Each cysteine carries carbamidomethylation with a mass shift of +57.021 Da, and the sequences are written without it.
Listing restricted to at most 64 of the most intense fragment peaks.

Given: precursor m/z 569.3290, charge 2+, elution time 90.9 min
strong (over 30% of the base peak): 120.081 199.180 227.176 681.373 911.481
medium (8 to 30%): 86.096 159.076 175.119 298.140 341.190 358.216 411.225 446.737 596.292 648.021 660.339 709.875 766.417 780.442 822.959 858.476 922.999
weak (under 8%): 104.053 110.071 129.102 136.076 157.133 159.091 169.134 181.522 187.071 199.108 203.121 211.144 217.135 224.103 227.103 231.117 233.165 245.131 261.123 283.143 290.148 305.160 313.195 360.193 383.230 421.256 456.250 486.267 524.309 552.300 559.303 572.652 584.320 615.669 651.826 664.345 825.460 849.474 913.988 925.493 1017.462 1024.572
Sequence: LIMVPYVFR
Estimated confidence: 0.99
Elemental formula: C56H88N12O11S
Precursor mass error: +1.6 ppm
Cleavages seen: 7 of 8
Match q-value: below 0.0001
Source protein: DNA-directed RNA polymerase subunit beta (POLR1B, S8F8D7)
Position in protein: 1336-1344
Species: Toxoplasma gondii
Precursor neutral mass: 1136.643 Da
Peaks accounted for:
  175.119 y1
  421.256 y3
  584.320 y4
  681.373 y5
  341.190 y5++
  780.442 y6
  911.481 y7
  1024.572 y8
  227.176 b2
  358.216 b3
  305.160 y2-NH3
  664.345 y5-NH3
  199.180 a2
  203.121 internal MV-CO
  217.135 internal IM-CO
  231.117 internal MV
  245.131 internal IM
  261.123 internal PY
  360.193 internal VPY
  86.096 immonium L/I
  104.053 immonium M
  120.081 immonium F
  136.076 immonium Y

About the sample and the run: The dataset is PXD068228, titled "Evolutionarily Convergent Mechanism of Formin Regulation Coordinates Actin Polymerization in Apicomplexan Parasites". The sample was prepared from Toxoplasma gondii ME49. Sample details: strain: ME49; extract: in-gel tryptic digest. Digested with trypsin. The measurements were made on Orbitrap Eclipse.